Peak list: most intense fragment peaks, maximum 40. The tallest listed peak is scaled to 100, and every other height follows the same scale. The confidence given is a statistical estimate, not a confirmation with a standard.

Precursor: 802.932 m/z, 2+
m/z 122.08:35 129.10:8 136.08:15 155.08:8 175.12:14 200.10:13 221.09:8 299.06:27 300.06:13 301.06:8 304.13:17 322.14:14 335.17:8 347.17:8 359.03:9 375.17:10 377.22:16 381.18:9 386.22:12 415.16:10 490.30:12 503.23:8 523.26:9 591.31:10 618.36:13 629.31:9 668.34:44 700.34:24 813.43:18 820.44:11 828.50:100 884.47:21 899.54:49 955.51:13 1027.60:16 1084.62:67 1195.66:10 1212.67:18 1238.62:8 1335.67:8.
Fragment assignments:
imm. Y 136.08
y_1 175.12
int. AQ 200.10
b_2 221.09
b_3-H2O 304.13
b_3 322.14
b_4-H2O 375.17
y_3 377.22
y_4 490.30
b_5-H2O 503.23
y_5 618.36
y_7 828.50
y_8 899.54
y_9 1027.60
y_10 1084.62
y_11-NH3 1195.66
y_11 1212.67
Interpretation: YGTAQGQAPLQLTTR
Posterior probability: 99%
Modified residues: none
Monoisotopic mass: 1603.8318 Da
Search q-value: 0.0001
Protein match: Putative basement membrane-specific heparan sulfate proteoglycan core protein-like isoform x6 (A0A4D5S4Z5)
Organism: Ixodes scapularis
Observed mass: 1603.849 Da

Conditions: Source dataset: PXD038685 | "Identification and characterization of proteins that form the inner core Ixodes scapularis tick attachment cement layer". Organisms in this study: Ixodes scapularis and Oryctolagus cuniculus. Conditions of this sample: extract: urea protein extract, trypsin digest. The peptides come from proteins digested with trypsin. Recorded on Q Exactive HF.